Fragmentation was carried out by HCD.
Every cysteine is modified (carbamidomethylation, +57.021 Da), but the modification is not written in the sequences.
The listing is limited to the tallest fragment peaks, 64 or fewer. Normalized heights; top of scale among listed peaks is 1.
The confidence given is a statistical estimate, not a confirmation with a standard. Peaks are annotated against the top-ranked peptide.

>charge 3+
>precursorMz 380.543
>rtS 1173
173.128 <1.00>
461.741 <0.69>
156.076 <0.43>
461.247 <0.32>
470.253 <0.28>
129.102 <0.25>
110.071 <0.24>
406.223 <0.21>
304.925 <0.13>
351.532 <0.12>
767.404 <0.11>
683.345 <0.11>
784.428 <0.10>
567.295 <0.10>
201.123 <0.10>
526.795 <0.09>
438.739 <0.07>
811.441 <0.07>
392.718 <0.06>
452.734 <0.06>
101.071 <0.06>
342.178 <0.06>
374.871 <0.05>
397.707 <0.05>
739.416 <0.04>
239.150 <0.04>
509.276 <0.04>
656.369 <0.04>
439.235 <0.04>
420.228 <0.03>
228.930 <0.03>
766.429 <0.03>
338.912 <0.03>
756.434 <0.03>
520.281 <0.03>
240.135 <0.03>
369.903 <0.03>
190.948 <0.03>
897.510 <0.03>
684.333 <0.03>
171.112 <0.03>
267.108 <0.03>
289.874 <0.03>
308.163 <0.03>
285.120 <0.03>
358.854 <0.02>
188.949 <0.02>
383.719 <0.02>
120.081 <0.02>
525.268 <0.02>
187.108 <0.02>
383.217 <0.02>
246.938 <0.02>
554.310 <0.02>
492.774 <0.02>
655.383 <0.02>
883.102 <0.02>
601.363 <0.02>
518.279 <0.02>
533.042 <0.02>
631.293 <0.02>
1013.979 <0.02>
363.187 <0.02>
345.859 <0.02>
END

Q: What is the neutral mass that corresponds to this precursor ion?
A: The expression (m/z − 1.00728) × 3 evaluates to 1138.607 Da.

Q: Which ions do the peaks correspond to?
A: 101.07 is Q immonium; 110.07 is H immonium; 156.08 is y1; 173.13 is a2; 201.12 is b2; 267.11 is y2-H2O; 285.12 is y2; 342.18 is y5++; 351.53 is y8+++; 374.87 is prec-NH3+++; 397.71 is y6-NH3++; 406.22 is y6++; 461.25 is y7-H2O++; 461.74 is y7-NH3++; 470.25 is y7++; 492.77 is b8++; 518.28 is y8-NH3++; 526.80 is y8++; 554.31 is y4; 683.35 is y5; 811.44 is y6

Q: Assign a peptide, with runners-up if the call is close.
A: SLQKERLEH, probability 99%